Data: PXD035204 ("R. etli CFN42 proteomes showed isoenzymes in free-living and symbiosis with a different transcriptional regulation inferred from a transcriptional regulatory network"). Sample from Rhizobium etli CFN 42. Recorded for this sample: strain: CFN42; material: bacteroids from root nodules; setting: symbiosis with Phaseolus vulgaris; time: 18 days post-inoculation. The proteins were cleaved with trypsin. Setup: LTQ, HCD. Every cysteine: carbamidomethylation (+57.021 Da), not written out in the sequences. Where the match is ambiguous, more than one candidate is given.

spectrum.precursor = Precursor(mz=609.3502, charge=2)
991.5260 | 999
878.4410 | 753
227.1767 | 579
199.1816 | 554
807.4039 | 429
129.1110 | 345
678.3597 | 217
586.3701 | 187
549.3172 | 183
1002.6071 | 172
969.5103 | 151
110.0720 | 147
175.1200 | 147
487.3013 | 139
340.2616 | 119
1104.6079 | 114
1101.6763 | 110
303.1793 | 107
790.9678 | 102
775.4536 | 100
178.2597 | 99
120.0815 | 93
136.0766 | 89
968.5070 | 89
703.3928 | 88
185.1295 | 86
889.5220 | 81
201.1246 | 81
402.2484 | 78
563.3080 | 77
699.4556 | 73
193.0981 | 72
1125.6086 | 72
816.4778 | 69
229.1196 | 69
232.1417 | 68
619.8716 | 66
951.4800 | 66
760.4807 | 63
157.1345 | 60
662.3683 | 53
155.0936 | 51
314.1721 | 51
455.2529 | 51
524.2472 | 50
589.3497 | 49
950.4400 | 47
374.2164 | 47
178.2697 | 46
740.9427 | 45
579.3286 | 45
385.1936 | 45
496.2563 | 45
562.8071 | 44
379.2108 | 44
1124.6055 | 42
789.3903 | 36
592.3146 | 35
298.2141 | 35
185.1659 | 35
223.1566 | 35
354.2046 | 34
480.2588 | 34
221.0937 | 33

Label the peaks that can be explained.
175.1200 (y1), 232.1417 (y2), 303.1793 (y3), 402.2484 (y4), 549.3172 (y5), 678.3597 (y6), 807.4039 (y7), 878.4410 (y8), 991.5260 (y9), 1104.6079 (y10), 227.1767 (b2), 340.2616 (b3), 789.3903 (y7-H2O), 199.1816 (a2), 157.1345 (LA-CO internal), 185.1295 (LA internal), 298.2141 (LLA internal), 314.1721 (LAE internal), 120.0815 (imm. F)

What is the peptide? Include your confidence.
ILLAEEFVAGR
Certainty: secure
Could also be: none